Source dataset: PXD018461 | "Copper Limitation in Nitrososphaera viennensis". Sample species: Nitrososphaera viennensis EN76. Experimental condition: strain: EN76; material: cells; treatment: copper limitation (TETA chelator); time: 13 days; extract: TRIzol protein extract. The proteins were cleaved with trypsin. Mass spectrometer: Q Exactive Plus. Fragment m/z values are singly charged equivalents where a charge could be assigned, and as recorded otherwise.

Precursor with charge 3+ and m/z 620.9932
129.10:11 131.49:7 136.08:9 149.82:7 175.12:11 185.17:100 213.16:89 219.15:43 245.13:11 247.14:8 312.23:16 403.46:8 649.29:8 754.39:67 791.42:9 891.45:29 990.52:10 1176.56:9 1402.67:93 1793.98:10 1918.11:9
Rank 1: LVVFPEGEVHPFYATR 99%
Calculated mass: 1859.9570 Da | Mass error: +0.4 ppm | Share of listed intensity explained: 88% | Protein match: tRNA-guanine(15) transglycosylase (tgtA, A0A060HIV8) | Position in protein: 394-409 | Species: Nitrososphaera viennensis | Observed mass: 1859.958 Da
Assigned peaks: imm(Y) 136.08, y1 175.12, a2 185.17, b2 213.16, internal VF-CO 219.15, internal FP 245.13, internal VF 247.14, b3 312.23, internal PEGEVH 649.29, y6 754.39, y7 891.45, y8 990.52, y12 1402.67